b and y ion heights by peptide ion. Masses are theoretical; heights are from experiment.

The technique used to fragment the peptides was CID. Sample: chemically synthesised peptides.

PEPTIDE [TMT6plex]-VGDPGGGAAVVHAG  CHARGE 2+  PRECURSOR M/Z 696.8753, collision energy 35
284.135 0.12 (y3)
329.239 0.03 (b1)
383.204 0.06 (y4)
386.260 0.02 (b2)
482.272 0.03 (y5)
501.287 0.87 (b3)
553.309 0.02 (y6)
598.340 0.02 (b4)
624.346 0.86 (y7)
655.361 0.02 (b5)
659.359 1.00 (b13^2)
681.368 0.03 (y8)
712.383 0.01 (b6)
738.389 0.01 (y9)
769.404 0.02 (b7)
840.441 0.04 (b8)
892.464 0.56 (y11)
911.478 0.12 (b9)
1010.547 0.22 (b10)
1064.512 0.02 (y13)
1109.615 0.44 (b11)

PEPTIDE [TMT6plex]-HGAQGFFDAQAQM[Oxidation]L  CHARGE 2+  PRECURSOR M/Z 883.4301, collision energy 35
279.137 0.06 (y2)
367.229 0.08 (b1)
407.196 0.06 (y3)
424.251 0.02 (b2)
478.233 0.08 (y4)
495.288 0.06 (b3)
545.269 0.11 (b8^2)
580.788 0.08 (b9^2)
606.292 0.05 (y5)
623.346 0.13 (b4)
644.817 0.41 (b10^2)
677.329 0.11 (y6)
680.368 0.46 (b5)
744.365 1.00 (b12^2)
792.356 0.06 (y7)
817.883 0.98 (b13^2)
827.436 0.25 (b6)
939.424 0.06 (y8)
974.505 0.25 (b7)
1089.531 0.49 (b8)
1143.514 0.05 (y10)
1160.569 0.30 (b9)
1271.573 0.05 (y11)
1288.627 0.48 (b10)
1342.610 0.03 (y12)
1359.664 0.40 (b11)
1399.631 0.06 (y13)
1487.723 0.16 (b12)

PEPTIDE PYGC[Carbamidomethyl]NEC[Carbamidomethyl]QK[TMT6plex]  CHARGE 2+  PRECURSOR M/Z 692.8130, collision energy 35
261.123 0.09 (b2)
318.145 0.04 (b3)
376.276 0.50 (y1)
454.229 0.07 (y5^2)
478.175 0.16 (b4)
504.334 0.40 (y2)
534.244 0.10 (y6^2)
562.755 0.11 (y7^2)
592.218 0.07 (b5)
644.287 0.47 (y8^2)
664.365 1.00 (y3)
721.261 0.10 (b6)
793.408 0.30 (y4)
881.292 0.07 (b7)
907.451 0.37 (y5)
1009.350 0.07 (b8)
1067.481 0.13 (y6)
1124.503 0.44 (y7)
1287.566 0.04 (y8)

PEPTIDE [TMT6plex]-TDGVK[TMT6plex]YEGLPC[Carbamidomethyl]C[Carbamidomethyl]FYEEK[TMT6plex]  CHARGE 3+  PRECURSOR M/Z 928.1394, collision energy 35
376.276 0.01 (y1)
446.245 0.02 (b2)
505.318 0.01 (y2)
634.361 0.01 (y3)
737.849 0.03 (y9^2)
759.932 0.06 (b10^2)
766.360 0.01 (y10^2)
839.947 0.11 (b11^2)
912.413 0.02 (y12^2)
919.963 0.01 (b12^2)
944.493 0.23 (y5)
959.593 0.05 (b5)
993.497 0.14 (b13^2)
1075.029 0.12 (b14^2)
1091.042 0.09 (y13^2)
1104.523 0.22 (y6)
1122.656 0.04 (b6)
1139.550 0.17 (b15^2)
1140.576 0.22 (y14^2)
1169.087 0.44 (y15^2)
1204.071 0.11 (b16^2)
1226.600 0.06 (y16^2)
1251.698 0.08 (b7)
1264.554 0.13 (y7)
1308.720 0.10 (b8)
1361.607 1.00 (y8)
1421.804 0.49 (b9)
1474.691 0.03 (y9)
1531.712 0.20 (y10)
1660.755 0.04 (y11)
1823.818 0.04 (y12)

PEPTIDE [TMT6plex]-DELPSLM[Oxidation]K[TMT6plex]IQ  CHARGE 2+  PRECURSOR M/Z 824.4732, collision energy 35
345.197 0.38 (b1)
474.240 0.75 (b2)
587.324 0.88 (b3)
587.857 0.12 (y8^2)
694.897 0.50 (b8^2)
751.439 1.00 (b9^2)
884.493 0.12 (b6)
1061.623 0.62 (y7)
1174.707 0.12 (y8)
1303.749 0.12 (y9)

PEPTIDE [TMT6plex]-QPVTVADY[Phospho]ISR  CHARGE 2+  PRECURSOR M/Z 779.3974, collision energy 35
262.151 0.01 (y2)
358.229 0.54 (b1)
375.235 0.01 (y3)
455.282 0.03 (b2)
554.350 0.14 (b3)
600.787 0.03 (y10^2)
618.265 0.37 (y4)
655.398 0.09 (b4)
733.292 0.07 (y5)
754.466 0.13 (b5)
804.329 0.13 (y6)
825.503 0.07 (b6)
903.397 0.09 (y7)
940.530 0.36 (b7)
1004.445 0.19 (y8)
1103.513 0.07 (y9)
1183.560 0.10 (b8)
1200.566 1.00 (y10)
1296.644 0.03 (b9)
1383.676 0.03 (b10)